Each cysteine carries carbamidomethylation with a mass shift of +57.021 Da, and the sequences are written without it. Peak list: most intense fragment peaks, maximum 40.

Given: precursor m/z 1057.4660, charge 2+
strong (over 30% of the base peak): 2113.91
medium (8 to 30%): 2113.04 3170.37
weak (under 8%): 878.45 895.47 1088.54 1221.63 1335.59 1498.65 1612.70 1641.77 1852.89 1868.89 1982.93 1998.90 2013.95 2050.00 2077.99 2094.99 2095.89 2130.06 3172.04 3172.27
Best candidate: DSIWNYHCWNEAYLSR
Match confidence: 90%
Alternatives: none found
Mods: only the fixed ones | Chemical formula: C95H128N26O28S | Calculated monoisotopic mass: 2112.9112 Da | Explained intensity: 55% | Order taken from the database: S2-W4, H7-R16
Explained peaks: y10 at 1335.59, y11 at 1498.65, y12 at 1612.70, y15 at 1998.90, parent at 2113.91

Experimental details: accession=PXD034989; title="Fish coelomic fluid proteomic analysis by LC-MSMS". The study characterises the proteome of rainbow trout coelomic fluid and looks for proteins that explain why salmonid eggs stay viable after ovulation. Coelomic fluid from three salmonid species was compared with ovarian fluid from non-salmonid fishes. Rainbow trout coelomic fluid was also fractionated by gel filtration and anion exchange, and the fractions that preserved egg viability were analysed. Proteins were cut into peptides with trypsin. Recorded on timsTOF Pro.